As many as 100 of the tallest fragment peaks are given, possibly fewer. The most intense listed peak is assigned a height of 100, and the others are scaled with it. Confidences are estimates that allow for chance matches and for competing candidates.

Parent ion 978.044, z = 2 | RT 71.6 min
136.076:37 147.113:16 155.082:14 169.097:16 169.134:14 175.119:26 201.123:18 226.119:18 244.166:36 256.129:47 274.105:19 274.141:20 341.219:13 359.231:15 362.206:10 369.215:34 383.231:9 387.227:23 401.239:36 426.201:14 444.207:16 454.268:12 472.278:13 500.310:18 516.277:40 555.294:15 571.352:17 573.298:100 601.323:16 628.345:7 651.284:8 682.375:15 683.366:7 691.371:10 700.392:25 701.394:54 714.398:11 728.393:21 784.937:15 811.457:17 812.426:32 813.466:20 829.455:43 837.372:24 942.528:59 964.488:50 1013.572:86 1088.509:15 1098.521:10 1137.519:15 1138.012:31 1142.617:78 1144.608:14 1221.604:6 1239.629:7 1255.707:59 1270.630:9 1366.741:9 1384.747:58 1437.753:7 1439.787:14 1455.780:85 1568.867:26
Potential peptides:
1. VSSLLAELEAIQKGPGSQK (prob. 0.99)
Modified residues: none
Theoretical neutral mass: 1954.0735 Da
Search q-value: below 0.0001
From protein: Transcription termination factor 2 (Ttf2, Q5NC05)
Position in protein: 969-987
Species: Mus musculus
Measured neutral mass: 1954.073 Da
Order taken from the database: V1-S3, A10-I11, P15-G16, S17-Q18
Explained peaks: y1 = 147.11 | y3 = 362.21 | y5 = 516.28 | y6 = 573.30 | y7 = 701.39 | y8 = 829.46 | y10 = 1013.57 | y11 = 1142.62 | y12 = 1255.71 | y12^2+ = 628.35 | y13 = 1384.75 | y14 = 1455.78 | y14^2+ = 728.39 | y15 = 1568.87 | y15^2+ = 784.94 | b3 = 274.14 | b4 = 387.23 | b5 = 500.31 | b6 = 571.35 | b7 = 700.39 | b8 = 813.47 | b9 = 942.53 | b14 = 1439.79 | y6-18 = 555.29 | y8-18 = 811.46 | y8-17 = 812.43 | y13-18 = 1366.74 | y14-18 = 1437.75 | b2-18 = 169.10 | b3-18 = 256.13 | b4-18 = 369.22 | b7-18 = 682.38 | a4 = 359.23 | int. GP = 155.08 | int. SL = 201.12 | int. SSLL = 401.24

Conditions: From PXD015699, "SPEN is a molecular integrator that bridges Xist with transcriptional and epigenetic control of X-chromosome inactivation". Taxon: Mus musculus. Proteolysis: trypsin. Fragmentation by HCD; spectra measured on Q Exactive HF-X.